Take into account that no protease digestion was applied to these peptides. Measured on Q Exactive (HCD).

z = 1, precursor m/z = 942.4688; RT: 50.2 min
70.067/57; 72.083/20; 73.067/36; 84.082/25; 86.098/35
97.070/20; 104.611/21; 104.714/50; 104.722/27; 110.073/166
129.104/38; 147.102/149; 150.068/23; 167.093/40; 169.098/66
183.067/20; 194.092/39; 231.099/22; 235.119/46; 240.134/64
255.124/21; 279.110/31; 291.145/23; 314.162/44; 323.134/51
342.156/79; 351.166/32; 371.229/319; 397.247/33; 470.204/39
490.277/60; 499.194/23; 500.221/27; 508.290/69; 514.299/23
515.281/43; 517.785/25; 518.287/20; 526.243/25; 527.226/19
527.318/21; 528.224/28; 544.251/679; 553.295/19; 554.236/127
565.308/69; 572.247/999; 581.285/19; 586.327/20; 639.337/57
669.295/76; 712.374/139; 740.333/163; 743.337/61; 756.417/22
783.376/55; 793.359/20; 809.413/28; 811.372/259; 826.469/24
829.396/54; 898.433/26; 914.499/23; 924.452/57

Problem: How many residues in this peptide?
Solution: 9 residues.

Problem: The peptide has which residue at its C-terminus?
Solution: Leucine or isoleucine, L/I.

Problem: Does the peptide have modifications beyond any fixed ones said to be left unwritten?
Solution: No, none to report.

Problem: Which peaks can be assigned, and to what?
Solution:
371.23  y4
508.29  y5
565.31  y6
712.37  y7
231.10  b2
572.25  b5
669.30  b6
740.33  b7
811.37  b8
554.24  b5-H2O
793.36  b8-H2O
544.25  a5
783.38  a8
924.45  parent-H2O
169.10  internal-PA
235.12  internal-HP
240.13  internal-PAA
342.16  internal-FGH
70.07  imm P
86.10  imm L/I
110.07  imm H

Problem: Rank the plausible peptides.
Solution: TEFGHPAAI
P(correct): 99%

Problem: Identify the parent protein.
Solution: WD repeat-containing protein WRAP73 (WRAP73, Q9P2S5), residues 259 to 267.

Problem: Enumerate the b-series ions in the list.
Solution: b2, b5, b6, b7 and b8.